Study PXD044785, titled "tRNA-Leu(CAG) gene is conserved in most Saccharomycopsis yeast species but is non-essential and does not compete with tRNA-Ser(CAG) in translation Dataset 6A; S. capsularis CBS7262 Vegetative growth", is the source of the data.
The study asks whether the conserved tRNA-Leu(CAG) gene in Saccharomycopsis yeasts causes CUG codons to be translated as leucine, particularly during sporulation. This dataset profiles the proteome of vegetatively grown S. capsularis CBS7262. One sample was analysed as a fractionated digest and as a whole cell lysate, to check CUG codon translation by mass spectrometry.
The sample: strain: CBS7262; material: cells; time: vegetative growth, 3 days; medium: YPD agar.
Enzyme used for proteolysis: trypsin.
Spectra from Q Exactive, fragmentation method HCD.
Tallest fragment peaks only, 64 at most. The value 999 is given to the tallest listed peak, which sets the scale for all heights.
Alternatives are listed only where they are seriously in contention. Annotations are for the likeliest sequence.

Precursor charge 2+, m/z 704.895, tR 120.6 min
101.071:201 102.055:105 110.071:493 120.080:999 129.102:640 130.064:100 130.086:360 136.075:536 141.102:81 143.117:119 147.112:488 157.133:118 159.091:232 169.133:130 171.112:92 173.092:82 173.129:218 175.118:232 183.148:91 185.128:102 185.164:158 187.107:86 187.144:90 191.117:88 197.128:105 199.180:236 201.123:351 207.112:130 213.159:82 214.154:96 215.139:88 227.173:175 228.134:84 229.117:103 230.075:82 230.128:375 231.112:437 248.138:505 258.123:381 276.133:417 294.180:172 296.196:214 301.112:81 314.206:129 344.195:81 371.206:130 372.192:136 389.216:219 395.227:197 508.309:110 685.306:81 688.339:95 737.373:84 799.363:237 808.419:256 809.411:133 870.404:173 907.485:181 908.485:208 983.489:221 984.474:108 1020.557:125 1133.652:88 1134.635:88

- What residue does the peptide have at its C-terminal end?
  Lysine [K].

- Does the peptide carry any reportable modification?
  Modifications to report: none.

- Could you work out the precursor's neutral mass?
  Taking the proton mass 1.00728 off the m/z and then multiplying by 2 gives 1407.775 Da.

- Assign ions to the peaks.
  y1 +K (147.11), y2 +F (294.18), y3 +T (395.23), y4 +I (508.31), y6 +ND (737.37), y7 +A (808.42), y8 +V (907.49), y10 +II (1133.65), b2 +QF (276.13), b3 +I (389.22), y1-18 (129.10), y1-17 (130.09), b2-18 (258.12), b3-18 (371.21), b3-17 (372.19), a1 (101.07), a2 (248.14), int(AND) (301.11), imm F (120.08), y8 isotope (908.49)

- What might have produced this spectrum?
  QFIIVANDITFK, 99%

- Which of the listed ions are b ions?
  b2 and b3.

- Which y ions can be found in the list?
  y1, y2, y3, y4, y6, y7, y8 and y10.

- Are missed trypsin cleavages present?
  No site was missed.